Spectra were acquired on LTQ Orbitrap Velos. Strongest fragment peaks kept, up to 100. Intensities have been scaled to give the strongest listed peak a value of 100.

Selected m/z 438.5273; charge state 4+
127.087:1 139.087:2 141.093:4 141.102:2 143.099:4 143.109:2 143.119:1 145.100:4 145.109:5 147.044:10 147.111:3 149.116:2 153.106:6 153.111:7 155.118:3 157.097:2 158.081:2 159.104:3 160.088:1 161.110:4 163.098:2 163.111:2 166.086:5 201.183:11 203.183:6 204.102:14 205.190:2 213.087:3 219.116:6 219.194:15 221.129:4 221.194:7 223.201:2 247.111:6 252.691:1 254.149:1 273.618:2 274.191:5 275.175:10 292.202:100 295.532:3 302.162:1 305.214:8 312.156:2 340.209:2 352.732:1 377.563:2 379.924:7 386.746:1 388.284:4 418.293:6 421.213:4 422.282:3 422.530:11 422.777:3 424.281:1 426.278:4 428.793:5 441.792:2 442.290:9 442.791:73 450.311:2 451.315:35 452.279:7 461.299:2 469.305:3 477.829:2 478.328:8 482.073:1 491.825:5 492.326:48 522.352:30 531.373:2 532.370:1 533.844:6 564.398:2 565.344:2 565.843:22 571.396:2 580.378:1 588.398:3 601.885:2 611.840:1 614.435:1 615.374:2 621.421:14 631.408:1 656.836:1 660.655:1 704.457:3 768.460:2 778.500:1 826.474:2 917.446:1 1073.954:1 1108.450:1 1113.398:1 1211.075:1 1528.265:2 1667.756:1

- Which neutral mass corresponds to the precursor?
  It comes to 1750.080 Da, via (m/z − 1.00728) × 4.

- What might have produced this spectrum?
  (+304.21)-FK(+304.21)VM(+15.99)VAK(+304.21) - firm

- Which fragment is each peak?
  442.79 = b2++, 492.33 = b3++, 451.32 = y1, 522.35 = y2, 565.84 = b4++, 621.42 = y3, 422.53 = precursor-CH4SO++++, 305.21 = tag ion, 452.28 = b1, 422.78 = precursor-CH4SO++++ isotope, 704.46 = y4-CH4SO, 768.46 = y4, 615.37 = b5++, 424.28 = a1

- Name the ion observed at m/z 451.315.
  m/z 451.315 is due to y1, that is, the last residue (K), charge 1+.

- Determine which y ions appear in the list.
  y1, y2, y3 and y4.

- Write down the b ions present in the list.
  b1, b2, b3, b4 and b5.